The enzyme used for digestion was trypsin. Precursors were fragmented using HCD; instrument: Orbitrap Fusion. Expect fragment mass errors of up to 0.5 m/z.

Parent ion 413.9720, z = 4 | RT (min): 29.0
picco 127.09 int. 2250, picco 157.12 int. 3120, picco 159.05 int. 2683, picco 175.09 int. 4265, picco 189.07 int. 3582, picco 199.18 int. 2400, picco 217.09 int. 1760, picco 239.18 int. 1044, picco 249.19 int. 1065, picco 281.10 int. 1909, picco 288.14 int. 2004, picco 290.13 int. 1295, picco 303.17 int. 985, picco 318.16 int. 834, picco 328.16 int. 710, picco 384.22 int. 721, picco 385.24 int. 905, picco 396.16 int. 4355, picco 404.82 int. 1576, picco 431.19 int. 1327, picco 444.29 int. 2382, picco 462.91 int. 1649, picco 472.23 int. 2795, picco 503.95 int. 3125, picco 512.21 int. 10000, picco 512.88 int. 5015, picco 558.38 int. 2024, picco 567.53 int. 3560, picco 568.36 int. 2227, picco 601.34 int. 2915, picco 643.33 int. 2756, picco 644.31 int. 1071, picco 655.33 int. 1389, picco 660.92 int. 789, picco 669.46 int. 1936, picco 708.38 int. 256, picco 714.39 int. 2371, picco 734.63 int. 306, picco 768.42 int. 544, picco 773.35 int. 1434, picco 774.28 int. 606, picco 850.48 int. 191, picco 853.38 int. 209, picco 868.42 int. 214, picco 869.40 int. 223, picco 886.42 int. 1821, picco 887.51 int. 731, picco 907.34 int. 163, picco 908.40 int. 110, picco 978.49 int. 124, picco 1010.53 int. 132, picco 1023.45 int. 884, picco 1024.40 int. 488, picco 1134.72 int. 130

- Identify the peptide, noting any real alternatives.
  LAMWQHLENVKQR
Assignment confidence: 99%

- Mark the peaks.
  157.12: a2 or y1-H2O
159.05: Imm-W
175.09: y1
288.14: a3
303.17: y2
384.22: b6^2+
431.19: y3
512.21: y8^2+
567.53: y9-H2O^2+
669.46: y10^2+
773.35: y6
774.28: y6 iso1
868.42: y7-H2O
869.40: y7-NH3
886.42: y7
887.51: y7 iso1
1023.45: y8
1024.40: y8 iso1

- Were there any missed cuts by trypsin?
  Yes, 1; the enzyme did not cut after K11.

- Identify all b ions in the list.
  b6.

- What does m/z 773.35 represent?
  It is y6 at m/z 773.35: the last 6 residues (ENVKQR), charge 1+.

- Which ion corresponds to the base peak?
  Ion: y8^2+. m/z: 512.21. Corresponds to the last 8 residues (HLENVKQR), charge 2+.